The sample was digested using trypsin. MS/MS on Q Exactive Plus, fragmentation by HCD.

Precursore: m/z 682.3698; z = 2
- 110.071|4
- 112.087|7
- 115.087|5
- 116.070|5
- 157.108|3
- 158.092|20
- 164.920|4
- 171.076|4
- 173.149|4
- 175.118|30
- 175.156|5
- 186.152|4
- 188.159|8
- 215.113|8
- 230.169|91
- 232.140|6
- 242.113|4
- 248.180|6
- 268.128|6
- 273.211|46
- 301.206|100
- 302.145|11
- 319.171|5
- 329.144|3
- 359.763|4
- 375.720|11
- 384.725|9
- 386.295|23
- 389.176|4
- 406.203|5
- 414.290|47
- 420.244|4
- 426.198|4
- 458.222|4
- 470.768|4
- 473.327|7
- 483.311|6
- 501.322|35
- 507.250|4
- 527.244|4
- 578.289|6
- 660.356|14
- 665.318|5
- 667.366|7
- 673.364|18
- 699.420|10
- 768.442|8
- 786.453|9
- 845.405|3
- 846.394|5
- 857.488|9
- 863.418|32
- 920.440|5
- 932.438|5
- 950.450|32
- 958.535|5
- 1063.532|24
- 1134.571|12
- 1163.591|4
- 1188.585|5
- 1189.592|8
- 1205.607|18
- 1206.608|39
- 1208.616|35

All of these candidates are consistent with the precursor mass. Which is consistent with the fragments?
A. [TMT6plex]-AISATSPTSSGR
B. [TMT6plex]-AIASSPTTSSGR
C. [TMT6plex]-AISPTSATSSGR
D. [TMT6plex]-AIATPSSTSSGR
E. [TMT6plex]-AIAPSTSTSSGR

Final answer: C, [TMT6plex]-AISPTSATSSGR.

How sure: 99%
Fragment annotation:
301.206,b1+
230.169,whole tag
414.290,b2+
273.211,a1+
501.322,b3+
863.418,y9+
950.450,y10+
175.118,y1+
1063.532,y11+
386.295,a2+
158.092,y1-NH3+
673.364,precursor-H2O++
302.145,y3-NH3+
699.420,b5+
857.488,b7+
786.453,b6+
215.113,y2-NH3+
768.442,b6-H2O+
112.087,imm(R-NH3)
473.327,a3+
483.311,b3-H2O+
578.289,y6+
232.140,y2+
958.535,b8+
406.203,y4+
665.318,y7+
846.394,y9-NH3+
932.438,y10-H2O+
319.171,y3+
507.250,y5+
389.176,y4-NH3+
458.222,internal-PTSAT
845.405,y9-H2O+
157.108,y1-H2O+